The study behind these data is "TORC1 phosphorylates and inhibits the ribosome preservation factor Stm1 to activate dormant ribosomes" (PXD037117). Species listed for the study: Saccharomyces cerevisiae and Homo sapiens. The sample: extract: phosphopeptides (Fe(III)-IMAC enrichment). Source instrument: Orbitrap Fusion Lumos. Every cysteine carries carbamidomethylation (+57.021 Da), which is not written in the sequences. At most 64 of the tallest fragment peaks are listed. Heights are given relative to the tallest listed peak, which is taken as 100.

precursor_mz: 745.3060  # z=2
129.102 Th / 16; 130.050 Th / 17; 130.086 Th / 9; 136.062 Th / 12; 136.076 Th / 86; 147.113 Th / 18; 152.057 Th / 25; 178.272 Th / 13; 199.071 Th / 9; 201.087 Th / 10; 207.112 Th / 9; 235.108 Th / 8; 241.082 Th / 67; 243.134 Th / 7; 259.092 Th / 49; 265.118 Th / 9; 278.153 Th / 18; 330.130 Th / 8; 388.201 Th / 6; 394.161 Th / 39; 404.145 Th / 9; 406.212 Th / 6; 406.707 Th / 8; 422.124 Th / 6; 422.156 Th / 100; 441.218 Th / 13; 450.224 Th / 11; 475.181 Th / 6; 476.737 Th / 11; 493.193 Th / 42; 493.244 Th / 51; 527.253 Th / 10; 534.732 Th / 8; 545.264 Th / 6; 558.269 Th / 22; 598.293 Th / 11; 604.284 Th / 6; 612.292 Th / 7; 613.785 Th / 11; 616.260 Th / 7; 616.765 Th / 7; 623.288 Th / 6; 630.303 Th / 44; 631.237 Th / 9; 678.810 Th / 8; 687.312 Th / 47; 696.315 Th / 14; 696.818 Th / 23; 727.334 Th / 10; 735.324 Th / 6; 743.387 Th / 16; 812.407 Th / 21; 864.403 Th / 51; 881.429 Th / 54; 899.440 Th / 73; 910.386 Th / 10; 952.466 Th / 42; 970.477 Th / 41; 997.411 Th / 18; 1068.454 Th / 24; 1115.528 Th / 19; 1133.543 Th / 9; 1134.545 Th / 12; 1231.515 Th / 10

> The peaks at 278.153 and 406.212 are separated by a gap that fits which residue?
The gap comes to 128.059. The residue that fits is glutamine (Q), residue mass 128.059.

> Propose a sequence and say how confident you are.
{"[Acetyl]-SEYASS[Phospho]IHSQMK": "almost certain"}

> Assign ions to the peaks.
ion	m/z
y1-H2O	129.102
b1	130.050
y1-NH3	130.086
immonium Y	136.076
y1	147.113
int(YA-CO)	207.112
int(YA)	235.108
b2-H2O	241.082
b2	259.092
y2	278.153
y3-H2O	388.201
a3	394.161
b3-H2O	404.145
y3	406.212
y7-H3PO4²⁺	406.707
b3	422.156
y8-H3PO4²⁺	450.224
b4-H2O	475.181
b4	493.193
y4	493.244
y9²⁺	534.732
y5-H2O	612.292
y10²⁺	616.260
y10²⁺ 13C	616.765
y5	630.303
p-H3PO4²⁺	696.315
p-H3PO4²⁺ 13C	696.818
y6	743.387
y7-H3PO4	812.407
y8-H3PO4	899.440
y7	910.386
y9-H3PO4	970.477
y8	997.411
y9	1068.454
y10-H3PO4	1133.543
y10-H3PO4 13C	1134.545
y10	1231.515

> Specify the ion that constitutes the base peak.
The ion b3 gives the peak at m/z 422.156; it corresponds to the first 3 residues (SEY), charge 1+.

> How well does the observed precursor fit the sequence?
The mass error is +1.2 ppm, as the calculated m/z is 745.3051.

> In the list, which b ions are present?
b1, b2, b3 and b4.

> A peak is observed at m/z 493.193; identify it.
The ion observed at m/z 493.193 is b4. It represents the first 4 residues (SEYA), charge 1+.